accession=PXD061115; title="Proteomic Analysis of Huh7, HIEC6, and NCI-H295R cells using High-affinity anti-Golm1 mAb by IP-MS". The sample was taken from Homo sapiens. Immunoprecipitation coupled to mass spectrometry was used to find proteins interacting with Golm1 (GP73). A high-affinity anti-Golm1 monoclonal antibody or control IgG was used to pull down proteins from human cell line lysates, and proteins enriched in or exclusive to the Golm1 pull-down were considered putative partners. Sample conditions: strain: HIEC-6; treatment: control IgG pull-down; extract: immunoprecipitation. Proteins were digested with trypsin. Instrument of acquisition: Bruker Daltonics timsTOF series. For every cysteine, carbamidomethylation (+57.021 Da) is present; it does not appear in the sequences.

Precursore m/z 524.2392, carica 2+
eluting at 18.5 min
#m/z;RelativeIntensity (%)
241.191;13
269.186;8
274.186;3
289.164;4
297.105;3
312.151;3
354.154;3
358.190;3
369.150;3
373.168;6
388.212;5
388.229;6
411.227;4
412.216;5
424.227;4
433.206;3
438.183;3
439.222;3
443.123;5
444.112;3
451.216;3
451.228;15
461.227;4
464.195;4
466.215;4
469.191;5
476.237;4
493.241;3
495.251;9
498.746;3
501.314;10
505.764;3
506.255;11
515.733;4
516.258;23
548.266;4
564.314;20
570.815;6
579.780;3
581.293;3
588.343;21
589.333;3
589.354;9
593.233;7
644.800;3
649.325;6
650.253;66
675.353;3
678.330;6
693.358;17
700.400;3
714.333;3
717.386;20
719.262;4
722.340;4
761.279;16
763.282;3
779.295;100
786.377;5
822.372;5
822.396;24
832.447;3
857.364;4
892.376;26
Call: [+42.0106]-LLEGEECR [fairly high]
Modifications: acetylation on the N-terminus
Elemental formula: C42H70N12O17S
Share of listed intensity explained: 41%
Bonds covered: 5 of 7
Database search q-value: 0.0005
Order not shown by the fragments: E6-R8
Fragment matches: {"a2+": 241.191, "b2+": 269.186, "y7-NH3++": 438.183, "y3+": 464.195, "y4+": 593.233, "y5+": 650.253, "y6-H2O+": 761.279, "y6+": 779.295, "y7+": 892.376}